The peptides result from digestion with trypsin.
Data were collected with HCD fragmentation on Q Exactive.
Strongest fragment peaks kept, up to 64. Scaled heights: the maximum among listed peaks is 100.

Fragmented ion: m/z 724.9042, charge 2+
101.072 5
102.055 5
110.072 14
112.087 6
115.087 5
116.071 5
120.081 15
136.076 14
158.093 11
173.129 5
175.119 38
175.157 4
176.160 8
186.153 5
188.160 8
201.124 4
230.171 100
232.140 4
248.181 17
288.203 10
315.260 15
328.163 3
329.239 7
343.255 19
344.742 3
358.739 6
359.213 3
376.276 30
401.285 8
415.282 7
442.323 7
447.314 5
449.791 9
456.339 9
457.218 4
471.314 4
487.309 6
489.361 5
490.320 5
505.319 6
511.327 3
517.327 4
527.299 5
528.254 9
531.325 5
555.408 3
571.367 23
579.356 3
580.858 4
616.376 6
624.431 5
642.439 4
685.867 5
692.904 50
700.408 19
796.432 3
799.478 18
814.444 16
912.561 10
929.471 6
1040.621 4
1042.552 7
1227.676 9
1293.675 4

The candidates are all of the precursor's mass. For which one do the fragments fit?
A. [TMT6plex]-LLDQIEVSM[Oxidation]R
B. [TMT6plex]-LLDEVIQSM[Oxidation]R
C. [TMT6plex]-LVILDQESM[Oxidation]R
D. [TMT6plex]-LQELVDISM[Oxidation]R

B fits best. Totals of matched b and y ions: 5 for A, 8 for B, 5 for C and 4 for D.

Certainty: almost certain, 99%
Marked peaks: {"101.07": "immonium Q", "102.06": "immonium E", "112.09": "immonium R-17", "158.09": "y1-17", "175.12": "y1", "230.17": "whole tag", "315.26": "a1", "343.26": "b1", "456.34": "b2", "571.37": "b3", "692.90": "precursor-64^2+", "700.41": "b4", "799.48": "b5", "814.44": "y7-64", "912.56": "b6", "929.47": "y8-64", "1040.62": "b7", "1042.55": "y9-64"}